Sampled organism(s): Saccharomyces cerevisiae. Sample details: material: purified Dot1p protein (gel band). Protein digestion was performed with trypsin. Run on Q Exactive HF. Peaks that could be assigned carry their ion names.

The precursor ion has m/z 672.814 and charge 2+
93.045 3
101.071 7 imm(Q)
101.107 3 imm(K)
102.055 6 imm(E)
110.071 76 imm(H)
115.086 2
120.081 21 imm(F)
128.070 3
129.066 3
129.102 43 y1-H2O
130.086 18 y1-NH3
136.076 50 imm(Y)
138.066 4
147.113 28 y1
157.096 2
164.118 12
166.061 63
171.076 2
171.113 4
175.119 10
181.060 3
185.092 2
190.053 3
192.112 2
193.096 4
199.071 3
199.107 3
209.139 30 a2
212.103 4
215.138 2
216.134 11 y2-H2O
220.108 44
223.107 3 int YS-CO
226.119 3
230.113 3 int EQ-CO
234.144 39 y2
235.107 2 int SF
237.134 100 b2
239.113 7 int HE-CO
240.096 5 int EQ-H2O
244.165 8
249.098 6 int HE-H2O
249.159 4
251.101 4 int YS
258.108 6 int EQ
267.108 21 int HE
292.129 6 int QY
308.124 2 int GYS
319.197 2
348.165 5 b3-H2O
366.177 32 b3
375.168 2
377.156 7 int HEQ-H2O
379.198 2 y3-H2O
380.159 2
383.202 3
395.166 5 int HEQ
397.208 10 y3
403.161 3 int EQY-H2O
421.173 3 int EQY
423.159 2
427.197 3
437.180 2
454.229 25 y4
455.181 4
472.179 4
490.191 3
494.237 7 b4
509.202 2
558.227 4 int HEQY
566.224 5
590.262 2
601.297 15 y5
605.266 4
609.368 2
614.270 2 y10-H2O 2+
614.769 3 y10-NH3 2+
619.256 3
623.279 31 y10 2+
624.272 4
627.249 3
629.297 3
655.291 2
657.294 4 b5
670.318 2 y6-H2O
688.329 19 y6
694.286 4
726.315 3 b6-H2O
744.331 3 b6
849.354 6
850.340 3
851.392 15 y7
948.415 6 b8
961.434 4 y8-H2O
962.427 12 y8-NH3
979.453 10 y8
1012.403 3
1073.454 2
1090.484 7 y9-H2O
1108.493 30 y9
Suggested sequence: VHEQYSFGYSK - 0.99
Formula: C62H85N15O19 | Calculated monoisotopic mass: 1343.6146 Da | Share of listed intensity explained: 74% | Bond coverage: 10 of 10 | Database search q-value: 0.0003 | From protein: Phospholipid:diacylglycerol acyltransferase (LRO1, P40345) | Protein positions: 483-493 | Measured neutral mass: 1343.613 Da